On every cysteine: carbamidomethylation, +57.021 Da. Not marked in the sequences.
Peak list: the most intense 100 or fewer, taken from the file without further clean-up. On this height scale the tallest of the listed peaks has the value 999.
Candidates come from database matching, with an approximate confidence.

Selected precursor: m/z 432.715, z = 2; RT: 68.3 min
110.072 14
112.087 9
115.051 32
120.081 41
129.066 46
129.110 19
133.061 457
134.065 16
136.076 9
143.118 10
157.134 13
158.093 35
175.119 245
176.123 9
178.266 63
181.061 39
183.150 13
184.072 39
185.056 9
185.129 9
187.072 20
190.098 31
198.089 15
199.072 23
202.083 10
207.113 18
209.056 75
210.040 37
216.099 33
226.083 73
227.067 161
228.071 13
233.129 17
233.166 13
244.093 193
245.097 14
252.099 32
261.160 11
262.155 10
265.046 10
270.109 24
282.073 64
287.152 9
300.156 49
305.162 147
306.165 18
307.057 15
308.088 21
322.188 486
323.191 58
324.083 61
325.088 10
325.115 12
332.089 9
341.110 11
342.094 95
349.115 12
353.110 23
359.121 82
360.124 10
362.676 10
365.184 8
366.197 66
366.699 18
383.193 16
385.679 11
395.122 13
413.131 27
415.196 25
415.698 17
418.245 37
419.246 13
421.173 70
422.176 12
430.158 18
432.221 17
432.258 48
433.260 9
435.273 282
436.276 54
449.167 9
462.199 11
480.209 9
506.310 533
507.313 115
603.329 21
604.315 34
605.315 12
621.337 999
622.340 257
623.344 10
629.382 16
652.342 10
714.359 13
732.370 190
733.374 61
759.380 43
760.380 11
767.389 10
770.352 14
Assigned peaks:
* 175.12 = y1 +R
* 322.19 = y2 +F
* 435.27 = y3 +I
* 506.31 = y4 +A
* 621.34 = y5 +D
* 244.09 = b2 +DQ
* 359.12 = b3 +D
* 430.16 = b4 +A
* 158.09 = y1-17
* 305.16 = y2-17
* 418.25 = y3-17
* 603.33 = y5-18
* 604.32 = y5-17
* 732.37 = y6-17
* 366.20 = y6-18(2+)
* 226.08 = b2-18
* 227.07 = b2-17
* 341.11 = b3-18
* 342.09 = b3-17
* 413.13 = b4-17
* 216.10 = a2
* 157.13 = internal AI-28
* 185.13 = internal AI
* 187.07 = internal DA
* 233.17 = internal IF-28
* 261.16 = internal IF
* 300.16 = internal DAI
* 112.09 = imm R-17
* 120.08 = imm F
* 176.12 = y1 M+1
* 228.07 = b2-17 M+1
* 245.10 = b2 M+1
* 306.17 = y2-17 M+1
* 323.19 = y2 M+1
* 360.12 = b3 M+1
* 366.70 = y6-18(2+) M+1
* 419.25 = y3-17 M+1
* 436.28 = y3 M+1
* 507.31 = y4 M+1
* 605.32 = y5-17 M+1
* 622.34 = y5 M+1
* 623.34 = y5 M+2
* 733.37 = y6-17 M+1
Putative peptide: DQDAIFR (confidence 99%)
Monoisotopic mass: 863.4137 Da | Explained intensity: 73% | Bonds covered: 5 of 6 | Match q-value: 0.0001 | Protein: Hypothetical conserved protein (RHE_CH00980, Q2KBJ5) | Location: 85-91 | Taxon: Rhizobium etli | Precursor neutral mass: 863.415 Da | Stretches of unproven order: D1-Q2

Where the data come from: Derived from Rhizobium etli CFN 42. Conditions of this sample: strain: CFN42; material: free-living cells; setting: free-living culture; time: 6 h growth; medium: minimal medium with ammonium chloride and succinate. Protease for the digest: trypsin. Setup: LTQ, HCD.